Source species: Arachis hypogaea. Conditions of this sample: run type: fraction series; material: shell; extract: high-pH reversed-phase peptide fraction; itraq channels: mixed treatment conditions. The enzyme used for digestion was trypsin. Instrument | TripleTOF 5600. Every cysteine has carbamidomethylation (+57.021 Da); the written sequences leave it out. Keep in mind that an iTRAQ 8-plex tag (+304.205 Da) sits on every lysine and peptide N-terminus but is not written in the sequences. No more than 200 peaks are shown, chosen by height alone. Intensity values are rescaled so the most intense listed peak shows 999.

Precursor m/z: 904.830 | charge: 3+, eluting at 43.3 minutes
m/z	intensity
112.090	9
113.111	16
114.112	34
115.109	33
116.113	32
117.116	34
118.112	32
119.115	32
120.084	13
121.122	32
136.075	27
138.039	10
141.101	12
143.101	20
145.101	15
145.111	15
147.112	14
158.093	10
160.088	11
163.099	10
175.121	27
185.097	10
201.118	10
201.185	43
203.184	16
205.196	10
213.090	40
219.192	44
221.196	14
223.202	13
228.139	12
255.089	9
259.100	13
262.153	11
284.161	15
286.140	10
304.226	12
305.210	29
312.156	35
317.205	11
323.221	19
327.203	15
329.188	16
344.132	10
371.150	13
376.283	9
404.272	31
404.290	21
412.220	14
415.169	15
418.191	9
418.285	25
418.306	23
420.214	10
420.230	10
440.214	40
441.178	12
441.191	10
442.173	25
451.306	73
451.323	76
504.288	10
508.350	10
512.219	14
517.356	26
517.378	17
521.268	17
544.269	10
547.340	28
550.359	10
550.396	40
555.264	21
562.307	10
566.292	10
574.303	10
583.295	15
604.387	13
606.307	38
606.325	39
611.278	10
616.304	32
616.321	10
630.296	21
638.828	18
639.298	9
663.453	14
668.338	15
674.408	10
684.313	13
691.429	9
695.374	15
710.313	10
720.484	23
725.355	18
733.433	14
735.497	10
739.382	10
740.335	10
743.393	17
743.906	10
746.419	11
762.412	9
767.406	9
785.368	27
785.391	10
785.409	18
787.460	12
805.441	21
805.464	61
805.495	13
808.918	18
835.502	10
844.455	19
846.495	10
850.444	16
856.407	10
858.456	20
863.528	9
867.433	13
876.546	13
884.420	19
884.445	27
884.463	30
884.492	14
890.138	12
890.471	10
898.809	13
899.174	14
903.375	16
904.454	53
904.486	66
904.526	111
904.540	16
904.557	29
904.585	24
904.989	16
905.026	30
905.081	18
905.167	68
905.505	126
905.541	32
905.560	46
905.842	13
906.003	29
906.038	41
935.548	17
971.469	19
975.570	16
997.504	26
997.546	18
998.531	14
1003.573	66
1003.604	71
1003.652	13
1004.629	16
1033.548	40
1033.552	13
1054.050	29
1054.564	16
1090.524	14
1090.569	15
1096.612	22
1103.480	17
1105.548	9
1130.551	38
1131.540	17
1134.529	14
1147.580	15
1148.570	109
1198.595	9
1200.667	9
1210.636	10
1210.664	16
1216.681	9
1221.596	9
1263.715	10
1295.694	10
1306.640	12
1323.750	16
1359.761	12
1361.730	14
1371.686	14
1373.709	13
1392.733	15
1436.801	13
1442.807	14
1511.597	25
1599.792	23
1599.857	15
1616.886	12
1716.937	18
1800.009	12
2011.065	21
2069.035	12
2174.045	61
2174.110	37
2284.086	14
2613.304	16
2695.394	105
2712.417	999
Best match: WDRRDDQILNVLVTYTASSR, probability 99%
Mods: only the fixed ones
Bond coverage: 15 of 19
Stretches of unproven order: W1-D2, R4-D5, T14-Y15, A17-S18
Labelled peaks: 113.111 (tag reporter), 114.112 (tag reporter), 115.109 (tag reporter), 116.113 (tag reporter), 117.116 (tag reporter), 118.112 (tag reporter), 119.115 (tag reporter), 121.122 (tag reporter), 136.075 (immonium Y), 158.093 (y1-NH3), 175.121 (y1), 262.153 (y2), 420.214 (y4), 521.268 (y5), 606.325 (b2), 630.296 (b7-NH3++), 638.828 (b7++), 695.374 (b8++), 743.393 (b9-NH3++), 762.412 (b3), 785.368 (y7), 808.918 (b10++), 858.456 (b11++), 867.433 (y8-NH3), 884.445 (y8), 898.809 (p-H2O+++), 997.546 (y9), 1033.548 (b5), 1054.050 (y18++), 1096.612 (y10), 1130.551 (b6-H2O), 1131.540 (b6-NH3), 1148.570 (b6), 1210.664 (y11), 1323.750 (y12), 1371.686 (b8-H2O), 1436.801 (y13), 1599.792 (b10-NH3), 2011.065 (b14-H2O)